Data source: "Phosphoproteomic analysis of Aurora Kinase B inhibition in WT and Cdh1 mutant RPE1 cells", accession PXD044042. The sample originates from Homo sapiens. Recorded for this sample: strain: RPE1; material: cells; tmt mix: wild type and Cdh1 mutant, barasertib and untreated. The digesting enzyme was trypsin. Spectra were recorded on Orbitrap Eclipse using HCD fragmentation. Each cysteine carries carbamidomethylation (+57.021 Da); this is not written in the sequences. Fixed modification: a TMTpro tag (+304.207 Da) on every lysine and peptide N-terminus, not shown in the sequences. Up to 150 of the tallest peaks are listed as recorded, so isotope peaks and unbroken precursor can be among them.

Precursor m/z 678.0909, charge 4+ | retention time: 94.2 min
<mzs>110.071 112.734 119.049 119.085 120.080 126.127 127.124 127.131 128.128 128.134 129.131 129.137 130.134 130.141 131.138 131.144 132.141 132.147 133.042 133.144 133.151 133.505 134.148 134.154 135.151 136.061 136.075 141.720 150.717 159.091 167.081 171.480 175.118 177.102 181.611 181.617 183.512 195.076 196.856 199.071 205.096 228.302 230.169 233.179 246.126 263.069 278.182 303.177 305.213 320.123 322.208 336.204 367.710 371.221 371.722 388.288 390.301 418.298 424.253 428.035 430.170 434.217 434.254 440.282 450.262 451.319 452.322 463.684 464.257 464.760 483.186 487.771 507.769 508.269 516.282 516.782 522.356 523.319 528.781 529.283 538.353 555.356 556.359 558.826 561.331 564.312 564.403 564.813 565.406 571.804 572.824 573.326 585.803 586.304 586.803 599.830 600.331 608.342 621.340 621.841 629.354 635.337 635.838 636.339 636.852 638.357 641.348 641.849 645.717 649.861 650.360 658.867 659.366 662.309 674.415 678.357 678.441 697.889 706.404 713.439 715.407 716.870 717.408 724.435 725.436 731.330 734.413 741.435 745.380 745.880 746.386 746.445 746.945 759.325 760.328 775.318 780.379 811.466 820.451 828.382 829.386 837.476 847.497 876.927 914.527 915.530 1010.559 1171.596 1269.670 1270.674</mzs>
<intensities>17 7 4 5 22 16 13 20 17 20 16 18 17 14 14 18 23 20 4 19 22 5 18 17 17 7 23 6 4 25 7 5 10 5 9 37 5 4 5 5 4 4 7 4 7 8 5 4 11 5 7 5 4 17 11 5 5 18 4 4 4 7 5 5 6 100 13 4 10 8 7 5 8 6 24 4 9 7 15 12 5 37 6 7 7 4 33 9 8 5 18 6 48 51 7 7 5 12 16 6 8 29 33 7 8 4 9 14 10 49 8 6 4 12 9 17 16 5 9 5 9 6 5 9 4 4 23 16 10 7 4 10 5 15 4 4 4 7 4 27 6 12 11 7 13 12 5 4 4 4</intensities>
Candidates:
#1 IHWWENVYGFDM(+15.99)SCIK 0.99
PTMs: oxidation on M12
Elemental formula: C113[13C]14H183N25[15N]4O32S2
Theoretical neutral mass: 2708.3376 Da
Backbone bonds with an ion: 13 of 15
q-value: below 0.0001
From protein: Protein arginine N-methyltransferase 1 (PRMT1, Q99873)
Precursor neutral mass: 2708.334 Da
Peak identities:
110.071  imm(H)
120.080  imm(F)
126.127  reporter ion
127.124  reporter ion
127.131  reporter ion
128.128  reporter ion
128.134  reporter ion
129.131  reporter ion
129.137  reporter ion
130.134  reporter ion
130.141  reporter ion
131.138  reporter ion
131.144  reporter ion
132.141  reporter ion
132.147  reporter ion
133.042  imm(C(cam))
133.144  reporter ion
133.151  reporter ion
134.148  reporter ion
134.154  reporter ion
135.151  reporter ion
136.075  imm(Y)
159.091  imm(W)
278.182  b2^2
305.213  whole tag
320.123  GFD internal
371.221  b3^2
371.722  b3^2+i
390.301  a1
418.298  b1
430.170  WEN internal
451.319  y1
452.322  y1+i
464.257  b4^2
464.760  b4^2+i
483.186  YGFD internal
528.781  b5^2
529.283  b5^2+i
555.356  b2
556.359  b2+i
564.403  y2
565.406  y2+i
585.803  b6^2
586.304  b6^2+i
586.803  b6^2+2i
635.337  b7^2
635.838  b7^2+i
636.339  b7^2+2i
713.439  a3
716.870  b8^2
724.435  y3
725.436  y3+i
741.435  b3
745.380  b9^2
745.880  b9^2+i
746.386  b9^2+2i
811.466  y4
1269.670  b7
1270.674  b7+i